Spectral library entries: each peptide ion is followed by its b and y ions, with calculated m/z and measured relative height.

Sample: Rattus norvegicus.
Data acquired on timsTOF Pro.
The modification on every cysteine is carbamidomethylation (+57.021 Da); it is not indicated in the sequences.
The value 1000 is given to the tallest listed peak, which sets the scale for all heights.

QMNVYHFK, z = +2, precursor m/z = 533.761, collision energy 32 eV
294.181: 479 [y2]
374.149: 1000 [b3]
431.240: 479 [y3]
594.303: 551 [y4]
693.372: 847 [y5]
773.340: 663 [b6]
807.415: 745 [y6]
920.408: 408 [b7]

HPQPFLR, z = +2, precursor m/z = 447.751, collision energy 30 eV
235.119: 51 [b2]
288.203: 139 [y2]
363.178: 28 [b3]
435.271: 201 [y3]
532.324: 233 [y4]
660.383: 312 [y5]
720.383: 69 [b6]
757.436: 1000 [y6]

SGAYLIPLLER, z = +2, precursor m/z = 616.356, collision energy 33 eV
216.098: 132 [b3]
304.162: 123 [y2]
379.161: 117 [b4]
417.246: 107 [y3]
492.245: 155 [b5]
530.330: 158 [y4]
605.329: 102 [b6]
627.382: 1000 [y5]
740.466: 394 [y6]
853.551: 272 [y7]
1016.614: 266 [y8]
1144.672: 71 [y10]

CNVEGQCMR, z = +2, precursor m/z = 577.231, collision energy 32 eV
275.081: 309 [b2]
306.159: 138 [y2]
374.149: 163 [b3]
466.190: 104 [y3]
503.192: 328 [b4]
560.213: 136 [b5]
594.249: 98 [y4]
651.270: 646 [y5]
688.272: 115 [b6]
780.313: 1000 [y6]
848.303: 96 [b7]
879.381: 573 [y7]
979.343: 57 [b8]
993.424: 184 [y8]

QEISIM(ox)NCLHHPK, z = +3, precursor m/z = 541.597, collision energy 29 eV
258.108: 1000 [b2]
381.224: 673 [y3]
518.283: 691 [y4]
526.742: 900 [y8(2+)]
626.800: 927 [y10(2+)]
631.367: 646 [y5]
683.342: 664 [y11(2+)]
747.863: 746 [y12(2+)]

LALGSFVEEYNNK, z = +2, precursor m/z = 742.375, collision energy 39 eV
355.234: 526 [b4]
375.199: 691 [y3]
538.262: 320 [y4]
589.334: 247 [b6]
667.305: 660 [y5]
688.403: 443 [b7]
796.347: 1000 [y6]
817.445: 948 [b8]
895.416: 587 [y7]
1042.484: 608 [y8]
1129.516: 495 [y9]
1186.537: 804 [y10]
1299.622: 258 [y11]

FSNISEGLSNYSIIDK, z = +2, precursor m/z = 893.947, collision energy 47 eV
235.108: 1000 [b2]
678.309: 587 [b6]
735.331: 500 [b7]
848.415: 975 [b8]
852.446: 725 [y7]
935.447: 575 [b9]
939.478: 800 [y8]
1052.562: 888 [y9]
1109.584: 312 [y10]
1325.658: 538 [y12]
1552.785: 275 [y14]

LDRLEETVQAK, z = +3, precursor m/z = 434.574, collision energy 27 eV
218.150: 607 [y2]
346.208: 296 [y3]
378.698: 548 [b6(2+)]
385.219: 437 [b3]
429.222: 184 [b7(2+)]
445.277: 403 [y4]
498.303: 223 [b4]
537.301: 708 [y9(2+)]
546.325: 393 [y5]
594.815: 1000 [y10(2+)]
627.346: 398 [b5]
675.367: 248 [y6]
756.389: 350 [b6]
804.410: 272 [y7]
857.436: 286 [b7]
956.505: 243 [b8]

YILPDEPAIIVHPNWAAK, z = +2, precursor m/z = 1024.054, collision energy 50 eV
277.155: 783 [b2]
390.239: 235 [b3]
475.266: 1000 [y4]
602.318: 435 [b5]
686.362: 574 [y6]
731.361: 739 [b6]
823.421: 330 [y7]
922.489: 522 [y8]
1035.573: 191 [y9]
1148.657: 365 [y10]
1316.747: 304 [y12]